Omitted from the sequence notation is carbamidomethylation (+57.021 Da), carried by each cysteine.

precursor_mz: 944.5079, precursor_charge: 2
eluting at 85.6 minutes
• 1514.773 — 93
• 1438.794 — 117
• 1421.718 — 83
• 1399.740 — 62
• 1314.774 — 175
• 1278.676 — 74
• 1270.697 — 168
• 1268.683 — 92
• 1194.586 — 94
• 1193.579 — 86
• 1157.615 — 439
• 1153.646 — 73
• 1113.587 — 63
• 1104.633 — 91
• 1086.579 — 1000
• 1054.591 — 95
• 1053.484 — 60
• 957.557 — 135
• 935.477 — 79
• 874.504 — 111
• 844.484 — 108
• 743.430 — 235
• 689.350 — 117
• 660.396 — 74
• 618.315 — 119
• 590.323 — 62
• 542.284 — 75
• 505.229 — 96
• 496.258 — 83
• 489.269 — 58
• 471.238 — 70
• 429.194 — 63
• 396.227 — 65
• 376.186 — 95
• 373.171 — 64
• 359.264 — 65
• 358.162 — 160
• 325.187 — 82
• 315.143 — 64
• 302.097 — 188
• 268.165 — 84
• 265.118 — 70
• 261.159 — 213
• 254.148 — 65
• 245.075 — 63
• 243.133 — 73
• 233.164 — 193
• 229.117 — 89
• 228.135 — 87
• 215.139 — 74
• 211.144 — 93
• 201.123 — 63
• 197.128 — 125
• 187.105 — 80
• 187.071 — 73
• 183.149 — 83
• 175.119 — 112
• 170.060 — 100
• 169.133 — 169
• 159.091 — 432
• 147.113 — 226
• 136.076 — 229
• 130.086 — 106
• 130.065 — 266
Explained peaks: 175.12 = y1 +R, 874.50 = y8, 1086.58 = y10 +PD, 1157.62 = y11 +A, 1270.70 = y12 +L, 1399.74 = y13 +E, 1514.77 = y14 +D, 261.16 = b2 +IF, 489.27 = b4 +LD, 618.32 = b5 +E, 233.16 = a2, 358.16 = internal-LDE, 376.19 = internal-FLD, 505.23 = internal-FLDE
ID: IFLDELAPDSVLEVTAR [firm, 99%]
PTMs: none
Molecular formula: C85H138N20O28
Theoretical neutral mass: 1886.9989 Da
Share of listed intensity explained: 35%
Cleavages seen: 8 of 16
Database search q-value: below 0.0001
Probable co-eluting peptide: FGFPVGAATLSDEVGIDVGSHISVDLVK/3 at m/z 943.83, with 147.11 = y1, 359.26 = y3, 660.40 = y6, 1054.59 = y10, 1268.68 = y12, 1438.79 = y14

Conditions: The sample derives from Nasonia vitripennis. The proteins had been digested by trypsin. Data were collected on Q Exactive HF.